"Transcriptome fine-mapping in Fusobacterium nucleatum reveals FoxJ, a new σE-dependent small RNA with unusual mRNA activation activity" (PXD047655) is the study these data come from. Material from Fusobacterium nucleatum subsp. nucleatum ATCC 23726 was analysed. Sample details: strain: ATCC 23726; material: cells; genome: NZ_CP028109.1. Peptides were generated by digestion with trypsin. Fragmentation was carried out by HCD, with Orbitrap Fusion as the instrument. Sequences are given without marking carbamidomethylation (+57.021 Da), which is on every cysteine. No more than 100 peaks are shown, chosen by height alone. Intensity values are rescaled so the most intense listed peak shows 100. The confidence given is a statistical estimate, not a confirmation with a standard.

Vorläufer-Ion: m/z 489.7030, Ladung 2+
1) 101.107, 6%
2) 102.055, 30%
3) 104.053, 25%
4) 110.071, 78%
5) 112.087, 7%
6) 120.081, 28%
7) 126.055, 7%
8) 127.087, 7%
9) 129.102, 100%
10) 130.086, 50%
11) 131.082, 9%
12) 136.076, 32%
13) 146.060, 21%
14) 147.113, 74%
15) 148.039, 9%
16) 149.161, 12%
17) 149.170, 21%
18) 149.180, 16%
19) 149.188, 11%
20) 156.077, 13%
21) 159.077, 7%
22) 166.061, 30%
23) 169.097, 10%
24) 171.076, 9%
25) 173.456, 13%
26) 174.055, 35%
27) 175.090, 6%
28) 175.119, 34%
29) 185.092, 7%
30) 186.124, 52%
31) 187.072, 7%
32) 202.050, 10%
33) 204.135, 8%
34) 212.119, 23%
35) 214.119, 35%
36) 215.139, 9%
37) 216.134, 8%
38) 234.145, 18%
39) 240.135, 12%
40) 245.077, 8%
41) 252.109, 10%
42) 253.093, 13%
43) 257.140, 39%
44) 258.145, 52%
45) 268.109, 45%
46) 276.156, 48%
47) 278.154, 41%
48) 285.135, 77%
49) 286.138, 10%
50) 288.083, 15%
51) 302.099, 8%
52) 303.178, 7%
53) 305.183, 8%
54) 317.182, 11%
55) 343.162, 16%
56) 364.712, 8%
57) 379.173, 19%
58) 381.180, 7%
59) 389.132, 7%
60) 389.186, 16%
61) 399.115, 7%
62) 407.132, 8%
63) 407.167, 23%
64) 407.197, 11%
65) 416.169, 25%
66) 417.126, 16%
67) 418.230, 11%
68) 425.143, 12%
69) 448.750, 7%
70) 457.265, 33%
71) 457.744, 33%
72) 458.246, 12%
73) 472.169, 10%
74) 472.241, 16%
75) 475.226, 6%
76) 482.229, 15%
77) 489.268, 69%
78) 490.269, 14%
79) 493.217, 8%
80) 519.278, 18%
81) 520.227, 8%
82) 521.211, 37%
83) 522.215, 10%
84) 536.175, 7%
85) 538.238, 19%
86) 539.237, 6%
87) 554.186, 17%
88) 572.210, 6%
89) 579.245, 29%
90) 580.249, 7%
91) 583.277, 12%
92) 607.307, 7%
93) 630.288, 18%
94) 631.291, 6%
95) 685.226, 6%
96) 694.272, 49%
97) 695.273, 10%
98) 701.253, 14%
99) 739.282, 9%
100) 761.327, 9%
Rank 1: FHN[Deamidated]GDEMK
Certainty: secure
Calculated monoisotopic mass: 977.3913 Da | Mass error: +0.2 ppm | Matched intensity: 40% | Bonds covered: 6 of 7 | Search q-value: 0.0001 | From protein: ABC transporter, substrate-binding protein, family 5 (oppA3, D5RBV3) | Location: 107-114 | Taxon: Fusobacterium nucleatum | Order not fixed by the main ion series: G4-D5
Fragment matches: immonium K = 101.107; immonium E = 102.055; immonium M = 104.053; immonium H = 110.071; immonium F = 120.081; y1-H2O = 129.102; y1-NH3 = 130.086; y1 = 147.113; a2 = 257.140; y2 = 278.154; b2 = 285.135; b2 iso1 = 286.138; internal N[Deamidated]GD = 288.083; internal GDE = 302.099; y3-H2O = 389.186; y7-H2O^2 = 407.167; y3 = 407.197; y7^2 = 416.169; internal N[Deamidated]GDE = 417.126; internal HN[Deamidated]GD = 425.143; b5 = 572.210; y5 = 579.245; y5 iso1 = 580.249; y6 = 694.272; y6 iso1 = 695.273; b6 = 701.253